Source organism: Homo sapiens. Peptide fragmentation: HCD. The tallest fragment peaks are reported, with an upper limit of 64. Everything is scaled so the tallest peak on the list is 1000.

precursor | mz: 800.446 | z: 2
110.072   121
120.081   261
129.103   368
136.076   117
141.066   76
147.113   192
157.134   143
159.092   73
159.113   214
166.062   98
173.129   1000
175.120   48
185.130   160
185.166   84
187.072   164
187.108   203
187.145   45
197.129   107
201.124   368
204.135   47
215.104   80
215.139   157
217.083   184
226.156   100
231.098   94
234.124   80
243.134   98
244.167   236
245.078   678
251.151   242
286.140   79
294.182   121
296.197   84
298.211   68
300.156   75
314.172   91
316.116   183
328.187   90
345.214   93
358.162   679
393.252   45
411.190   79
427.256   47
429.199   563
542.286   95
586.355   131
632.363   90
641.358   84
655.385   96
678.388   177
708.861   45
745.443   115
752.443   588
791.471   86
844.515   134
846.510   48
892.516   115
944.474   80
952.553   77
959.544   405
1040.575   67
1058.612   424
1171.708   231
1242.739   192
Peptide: DELALVDVIEDKLK
Posterior probability: 0.50
Competing matches: DELALVDVLEDKLK, 0.50
Peak annotations (first sequence): 147.113: y1 | 632.363: y5 | 745.443: y6 | 844.515: y7 | 959.544: y8 | 1058.612: y9 | 1171.708: y10 | 586.355: y10^2 | 1242.739: y11 | 245.078: b2 | 358.162: b3 | 429.199: b4 | 542.286: b5 | 641.358: b6 | 129.103: y1-18 | 411.190: b4-18 | 217.083: a2 | 298.211: internal LAL | 314.172: internal ELA | 328.187: internal LVD | 427.256: internal ELAL